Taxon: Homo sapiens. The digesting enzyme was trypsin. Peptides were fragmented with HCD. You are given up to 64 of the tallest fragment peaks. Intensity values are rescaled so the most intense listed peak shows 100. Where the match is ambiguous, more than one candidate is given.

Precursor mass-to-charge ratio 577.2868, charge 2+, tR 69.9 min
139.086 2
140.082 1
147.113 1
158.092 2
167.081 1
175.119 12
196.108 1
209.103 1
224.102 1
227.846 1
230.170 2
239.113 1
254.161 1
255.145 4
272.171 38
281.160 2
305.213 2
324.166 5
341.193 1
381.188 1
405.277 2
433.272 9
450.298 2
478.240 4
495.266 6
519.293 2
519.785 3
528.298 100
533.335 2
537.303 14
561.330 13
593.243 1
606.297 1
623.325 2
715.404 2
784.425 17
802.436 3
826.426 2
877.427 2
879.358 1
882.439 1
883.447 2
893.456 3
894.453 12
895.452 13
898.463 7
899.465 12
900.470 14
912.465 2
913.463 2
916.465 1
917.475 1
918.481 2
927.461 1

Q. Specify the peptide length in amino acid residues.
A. 7 residues in total.

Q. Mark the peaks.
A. 175.119 y1 +R, 272.171 y2 +P, 593.243 y5 +PGS[+79.9663], 433.272 b1 +[+304.2071]-Q, 561.330 b2 +Q, 715.404 b4 +PG, 158.092 y1-17, 254.161 y2-18, 255.145 y2-17, 341.193 y3-98, 495.266 y5-98, 623.325 y6-98, 784.425 b5-98, 405.277 a1, 533.335 a2, 528.298 p-98^2+, 305.213 whole tag

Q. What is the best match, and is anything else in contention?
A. [+304.2071]-QQPGS[+79.9663]PR - firm, 99%

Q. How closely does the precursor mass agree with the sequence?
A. The m/z should be 577.2879 in theory, so the error is -2.0 ppm.

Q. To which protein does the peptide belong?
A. Retinoblastoma-like protein 1 (RBL1, P28749), residues 971 to 977.